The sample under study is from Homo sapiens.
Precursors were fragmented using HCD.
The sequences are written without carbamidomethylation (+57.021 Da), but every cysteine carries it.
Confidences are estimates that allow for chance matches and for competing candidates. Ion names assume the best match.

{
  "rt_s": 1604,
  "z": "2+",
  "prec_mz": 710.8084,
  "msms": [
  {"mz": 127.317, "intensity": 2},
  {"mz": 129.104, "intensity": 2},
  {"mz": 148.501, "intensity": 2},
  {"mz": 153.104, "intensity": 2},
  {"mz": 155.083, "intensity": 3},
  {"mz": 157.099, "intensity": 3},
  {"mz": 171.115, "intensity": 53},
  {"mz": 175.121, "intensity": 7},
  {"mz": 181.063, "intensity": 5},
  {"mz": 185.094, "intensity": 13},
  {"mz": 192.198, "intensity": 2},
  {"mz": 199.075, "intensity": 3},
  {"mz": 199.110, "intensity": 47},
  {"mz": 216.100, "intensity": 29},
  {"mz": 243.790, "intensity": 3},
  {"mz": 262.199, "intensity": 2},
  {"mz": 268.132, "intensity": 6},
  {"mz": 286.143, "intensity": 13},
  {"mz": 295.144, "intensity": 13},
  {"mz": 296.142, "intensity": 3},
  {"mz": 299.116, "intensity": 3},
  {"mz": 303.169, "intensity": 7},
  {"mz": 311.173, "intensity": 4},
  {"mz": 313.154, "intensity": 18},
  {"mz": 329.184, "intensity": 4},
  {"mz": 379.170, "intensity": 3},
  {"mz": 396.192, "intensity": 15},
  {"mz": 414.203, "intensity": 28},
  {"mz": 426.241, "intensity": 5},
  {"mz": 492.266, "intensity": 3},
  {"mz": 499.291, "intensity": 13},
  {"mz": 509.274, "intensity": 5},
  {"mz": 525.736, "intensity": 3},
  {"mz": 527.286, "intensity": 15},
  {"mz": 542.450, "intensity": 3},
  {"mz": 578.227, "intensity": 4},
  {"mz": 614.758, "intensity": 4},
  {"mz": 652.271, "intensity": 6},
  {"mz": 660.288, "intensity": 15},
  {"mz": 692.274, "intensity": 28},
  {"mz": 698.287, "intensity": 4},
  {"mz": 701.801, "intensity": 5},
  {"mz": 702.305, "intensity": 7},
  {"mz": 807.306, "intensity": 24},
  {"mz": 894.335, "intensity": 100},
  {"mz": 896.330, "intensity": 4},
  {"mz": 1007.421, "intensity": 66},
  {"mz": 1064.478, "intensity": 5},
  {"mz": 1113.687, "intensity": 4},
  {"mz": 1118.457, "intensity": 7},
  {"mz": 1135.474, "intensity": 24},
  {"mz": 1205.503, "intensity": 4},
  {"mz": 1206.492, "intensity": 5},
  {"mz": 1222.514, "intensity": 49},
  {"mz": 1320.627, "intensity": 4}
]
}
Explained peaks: 578.227 = y4 | 692.274 = y5 +N | 807.306 = y6 +D | 894.335 = y7 +S | 1007.421 = y8 +L | 1135.474 = y9 +Q | 1222.514 = y10 +S | 660.288 = y11^2 +P | 199.110 = b2 +TP | 286.143 = b3 +S | 414.203 = b4 +Q | 527.286 = b5 +L | 1118.457 = y9-NH3 | 1205.503 = y10-NH3 | 268.132 = b3-H2O | 396.192 = b4-H2O | 509.274 = b5-H2O | 171.115 = a2 | 499.291 = a5 | 701.801 = prec-H2O^2 | 702.305 = prec-NH3^2 | 157.099 = int. PS-CO | 185.094 = int. PS | 216.100 = int. SQ | 311.173 = int. SQL-H2O | 329.184 = int. SQL
Candidate: TPSQLSDNNCRQ(deam) - 0.85
Formula: C54H89N19O24S; Calculated monoisotopic mass: 1419.6049 Da; Error: -1.8 ppm; Measured neutral mass: 1419.602 Da; Residues whose order the peaks leave open: N9-Q12